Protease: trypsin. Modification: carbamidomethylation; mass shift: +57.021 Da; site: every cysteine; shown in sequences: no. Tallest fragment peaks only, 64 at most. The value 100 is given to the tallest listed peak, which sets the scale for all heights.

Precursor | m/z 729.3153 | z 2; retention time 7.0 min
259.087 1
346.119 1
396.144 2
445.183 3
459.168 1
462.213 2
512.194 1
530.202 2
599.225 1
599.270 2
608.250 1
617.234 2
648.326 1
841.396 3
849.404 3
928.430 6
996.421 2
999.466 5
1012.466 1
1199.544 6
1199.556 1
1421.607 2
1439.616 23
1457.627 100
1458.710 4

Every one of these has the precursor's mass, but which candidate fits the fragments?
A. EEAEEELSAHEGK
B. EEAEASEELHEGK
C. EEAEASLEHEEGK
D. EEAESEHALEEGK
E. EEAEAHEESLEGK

Best fit: C

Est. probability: 99%
Annotated peaks: b2 at 259.087; y4-NH3 at 445.183; b4 at 459.168; y4 at 462.213; b5-H2O at 512.194; b5 at 530.202; b6-H2O at 599.225; y5 at 599.270; b6 at 617.234; y7 at 841.396; y8 at 928.430; b9 at 996.421; y9 at 999.466; y11 at 1199.556; parent at 1457.627